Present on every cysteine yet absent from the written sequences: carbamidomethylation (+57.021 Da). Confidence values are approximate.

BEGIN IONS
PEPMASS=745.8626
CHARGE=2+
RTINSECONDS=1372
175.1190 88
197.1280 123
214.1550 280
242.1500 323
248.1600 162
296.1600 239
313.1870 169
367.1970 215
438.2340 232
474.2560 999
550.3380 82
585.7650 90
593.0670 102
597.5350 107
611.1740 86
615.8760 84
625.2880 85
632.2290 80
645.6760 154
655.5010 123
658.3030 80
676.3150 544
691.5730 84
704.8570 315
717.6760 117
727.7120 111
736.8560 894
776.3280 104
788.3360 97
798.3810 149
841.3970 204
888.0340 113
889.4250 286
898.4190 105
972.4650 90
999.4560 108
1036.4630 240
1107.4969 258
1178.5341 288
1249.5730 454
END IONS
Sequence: QLAAAM(ox)NVSDPETK 99%
Mods: oxidation on M6 | Molecular formula: C61H103N17O24S | Error: +1.6 ppm | Backbone bonds with an ion: 8 of 13 | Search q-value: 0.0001 | From protein: Uncharacterized protein (TGME49_230340, S8GB40) | Protein positions: 498-511 | Protein's organism: Toxoplasma gondii | Neutral mass: 1489.711 Da
Identified fragments:
a_2	214.1550
b_2	242.1500
y_2	248.1600
b_3-NH3	296.1600
b_3	313.1870
b_4-NH3	367.1970
b_5-NH3	438.2340
y_4	474.2560
y_12²⁺	625.2880
y_6-H2O	658.3030
y_6	676.3150
prec-H2O²⁺	736.8560
b_8-NH3	798.3810
y_8	889.4250
y_9-CH4SO	972.4650
b_10-H2O	999.4560
y_9	1036.4630
y_10	1107.4969
y_11	1178.5341
y_12	1249.5730

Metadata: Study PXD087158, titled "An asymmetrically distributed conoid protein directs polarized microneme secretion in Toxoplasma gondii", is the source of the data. The biological source of the sample is Toxoplasma gondii ME49. Proteins were proteolysed with trypsin.